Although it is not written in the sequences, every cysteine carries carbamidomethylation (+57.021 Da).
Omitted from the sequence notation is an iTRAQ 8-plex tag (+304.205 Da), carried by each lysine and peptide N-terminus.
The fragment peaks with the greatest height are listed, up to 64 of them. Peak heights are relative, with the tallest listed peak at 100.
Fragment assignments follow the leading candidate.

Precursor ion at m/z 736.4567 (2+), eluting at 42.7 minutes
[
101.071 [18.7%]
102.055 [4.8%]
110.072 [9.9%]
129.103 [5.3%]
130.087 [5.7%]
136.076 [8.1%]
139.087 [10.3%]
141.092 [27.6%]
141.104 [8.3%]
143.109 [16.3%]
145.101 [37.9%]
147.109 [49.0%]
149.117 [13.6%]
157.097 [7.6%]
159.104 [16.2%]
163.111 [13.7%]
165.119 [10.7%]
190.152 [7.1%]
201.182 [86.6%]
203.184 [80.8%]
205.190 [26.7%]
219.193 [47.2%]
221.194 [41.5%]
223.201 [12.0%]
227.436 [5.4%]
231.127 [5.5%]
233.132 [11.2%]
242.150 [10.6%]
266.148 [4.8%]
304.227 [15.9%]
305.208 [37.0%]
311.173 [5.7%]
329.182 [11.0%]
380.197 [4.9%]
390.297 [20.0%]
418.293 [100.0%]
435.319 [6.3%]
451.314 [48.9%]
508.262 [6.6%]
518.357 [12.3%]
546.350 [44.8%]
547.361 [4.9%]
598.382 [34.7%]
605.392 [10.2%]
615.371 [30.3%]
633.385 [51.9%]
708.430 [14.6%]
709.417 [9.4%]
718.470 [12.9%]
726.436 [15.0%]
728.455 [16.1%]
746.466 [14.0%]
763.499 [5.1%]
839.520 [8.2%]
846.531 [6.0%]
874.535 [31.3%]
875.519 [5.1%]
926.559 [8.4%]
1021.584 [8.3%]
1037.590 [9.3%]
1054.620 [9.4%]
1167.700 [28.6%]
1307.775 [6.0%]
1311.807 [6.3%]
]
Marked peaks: 451.314 = y1, 598.382 = y2, 726.436 = y3, 839.520 = y4, 926.559 = y5, 1054.620 = y6, 418.293 = b1, 546.350 = b2, 633.385 = b3, 746.466 = b4, 874.535 = b5, 1021.584 = b6, 708.430 = y3-H2O, 709.417 = y3-NH3, 1037.590 = y6-NH3, 615.371 = b3-H2O, 728.455 = b4-H2O, 390.297 = a1, 518.357 = a2, 605.392 = a3, 718.470 = a4, 846.531 = a5, 329.182 = int QSI, 101.071 = immonium Q, 305.208 = intact tag
Peptide call: LQSIQFK
Posterior probability: 0.99
PTMs: only the fixed ones | Molecular formula: C54[13C]14H114N16[15N]2O17 | Theoretical neutral mass: 1470.9020 Da | Share of listed intensity explained: 46% | Bond coverage: 6 of 6 | Precursor neutral mass: 1470.899 Da | Order taken from the database: none

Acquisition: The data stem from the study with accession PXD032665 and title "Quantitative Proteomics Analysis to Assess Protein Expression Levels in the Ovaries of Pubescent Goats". The sample originates from Capra hircus. Conditions of this sample: strain: Anhui white goat; material: ovary; itraq mix: prepubertal and pubertal ovaries. Digest: trypsin. The instrument used was Q Exactive HF.